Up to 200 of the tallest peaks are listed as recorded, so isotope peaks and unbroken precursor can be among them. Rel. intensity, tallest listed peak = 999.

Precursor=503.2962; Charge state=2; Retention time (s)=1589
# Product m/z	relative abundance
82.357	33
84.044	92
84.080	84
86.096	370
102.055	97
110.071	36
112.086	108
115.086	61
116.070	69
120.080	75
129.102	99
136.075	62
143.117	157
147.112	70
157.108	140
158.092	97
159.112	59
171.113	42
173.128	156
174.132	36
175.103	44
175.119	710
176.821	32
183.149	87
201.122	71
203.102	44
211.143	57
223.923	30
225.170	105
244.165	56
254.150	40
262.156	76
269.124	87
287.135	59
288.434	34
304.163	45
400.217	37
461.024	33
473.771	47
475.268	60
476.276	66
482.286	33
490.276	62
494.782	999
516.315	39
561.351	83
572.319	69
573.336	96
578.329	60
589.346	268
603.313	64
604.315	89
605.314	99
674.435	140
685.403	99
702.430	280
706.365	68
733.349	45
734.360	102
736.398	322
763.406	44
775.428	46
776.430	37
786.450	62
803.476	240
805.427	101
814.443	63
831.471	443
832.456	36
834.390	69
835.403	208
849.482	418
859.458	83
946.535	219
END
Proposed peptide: RLGVIYER, probability 0.60; RLGVYIER, probability 0.35
Two adjacent residues could be the other way round.
Explained peaks for the first candidate: 175.119 y1 | 304.163 y2 | 736.398 y6 | 849.482 y7 | 702.430 b6 | 831.471 b7 | 157.108 y1-H2O | 158.092 y1-NH3 | 287.135 y2-NH3 | 832.456 y7-NH3 | 685.403 b6-NH3 | 814.443 b7-NH3 | 674.435 a6 | 803.476 a7 | 494.782 prec-NH3(2+) | 143.117 int LG-CO | 171.113 int LG | 84.044 immonium E-H2O | 86.096 immonium L/I | 102.055 immonium E | 112.086 immonium R-NH3 | 136.075 immonium Y

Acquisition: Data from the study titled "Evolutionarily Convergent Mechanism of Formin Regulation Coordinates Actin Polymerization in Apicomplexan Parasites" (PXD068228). Sample origin: Toxoplasma gondii ME49. Sample conditions: strain: ME49; extract: in-gel tryptic digest. The protein sample was treated with trypsin for digestion. Instrument used: Orbitrap Eclipse.